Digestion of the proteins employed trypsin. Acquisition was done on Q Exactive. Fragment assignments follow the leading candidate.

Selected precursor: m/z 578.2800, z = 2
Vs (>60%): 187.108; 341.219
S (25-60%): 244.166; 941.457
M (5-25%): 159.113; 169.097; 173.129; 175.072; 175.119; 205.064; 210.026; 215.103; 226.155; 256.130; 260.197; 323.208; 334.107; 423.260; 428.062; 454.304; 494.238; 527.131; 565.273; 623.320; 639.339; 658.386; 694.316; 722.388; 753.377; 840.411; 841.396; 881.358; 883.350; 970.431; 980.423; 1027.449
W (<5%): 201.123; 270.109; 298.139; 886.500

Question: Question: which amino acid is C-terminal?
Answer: Arginine, i.e. R.

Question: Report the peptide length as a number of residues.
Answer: Residues: 10.

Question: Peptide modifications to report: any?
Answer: No reportable modification.

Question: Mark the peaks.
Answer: b2-NH3 169.097 | y1 175.119 | b3-NH3 298.139 | y4 494.238 | y5 565.273 | y6 694.316 | y8 970.431 | y9 1027.449

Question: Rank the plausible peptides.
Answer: KGEFEAGFDR
ID confidence: 99%
Lower-ranked matches: none found

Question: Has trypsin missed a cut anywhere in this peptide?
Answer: Missed cleavage count: 1; located after K1.

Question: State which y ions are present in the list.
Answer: y1, y4, y5, y6, y8 and y9.